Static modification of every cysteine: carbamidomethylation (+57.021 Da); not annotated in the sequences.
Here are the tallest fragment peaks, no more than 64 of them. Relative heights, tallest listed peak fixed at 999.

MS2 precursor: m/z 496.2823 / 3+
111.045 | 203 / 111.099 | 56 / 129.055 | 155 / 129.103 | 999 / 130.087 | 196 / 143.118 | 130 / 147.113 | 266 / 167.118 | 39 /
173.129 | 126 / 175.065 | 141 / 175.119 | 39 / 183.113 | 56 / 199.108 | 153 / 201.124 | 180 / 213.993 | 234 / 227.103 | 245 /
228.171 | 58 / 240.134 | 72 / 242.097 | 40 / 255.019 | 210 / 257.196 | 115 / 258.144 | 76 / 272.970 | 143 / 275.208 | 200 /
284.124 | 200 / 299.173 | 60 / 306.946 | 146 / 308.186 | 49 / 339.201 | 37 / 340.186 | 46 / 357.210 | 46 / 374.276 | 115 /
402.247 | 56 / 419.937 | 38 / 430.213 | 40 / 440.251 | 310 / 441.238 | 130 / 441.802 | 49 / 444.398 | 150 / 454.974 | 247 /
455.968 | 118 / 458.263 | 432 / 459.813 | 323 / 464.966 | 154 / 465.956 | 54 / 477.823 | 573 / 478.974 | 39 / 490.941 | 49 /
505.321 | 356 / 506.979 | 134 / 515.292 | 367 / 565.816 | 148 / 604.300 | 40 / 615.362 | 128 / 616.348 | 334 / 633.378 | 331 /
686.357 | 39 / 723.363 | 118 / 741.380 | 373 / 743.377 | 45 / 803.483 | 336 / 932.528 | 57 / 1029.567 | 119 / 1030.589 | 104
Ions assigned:
147.113 y1+
275.208 y2+
374.276 y3+
505.321 y4+
633.378 y5+
803.483 y7+
402.247 y7++
932.528 y8+
1029.567 y9+
515.292 y9++
565.816 y10++
615.362 y11++
258.144 b2+
357.210 b3+
458.263 b4+
741.380 b7+
129.103 y1-H2O+
130.087 y1-NH3+
257.196 y2-H2O+
616.348 y5-NH3+
240.134 b2-H2O+
339.201 b3-H2O+
340.186 b3-NH3+
440.251 b4-H2O+
441.238 b4-NH3+
723.363 b7-H2O+
173.129 internal-VT-CO
183.113 internal-VT-H2O
199.108 internal-TP
201.124 internal-VT
227.103 internal-PE
228.171 internal-VK
284.124 internal-PEG
299.173 internal-GLQ
430.213 internal-GLQM
Top candidate: KEVTPEGLQMVKK
P(correct): 99%
Molecular formula: C65H115N17O20S; Precursor error: +1.7 ppm; Share of listed intensity explained: 65%; Source protein: Bifunctional phosphoribosylaminoimidazole carboxylase/phosphoribosylaminoimidazole succinocarboxamide synthetase (PAICS, P22234); Protein positions: 235-247; Taxon: Homo sapiens; Precursor neutral mass: 1485.825 Da; Order not shown by the fragments: K1-E2

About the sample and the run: Taxon: Homo sapiens. Ions fragmented via HCD.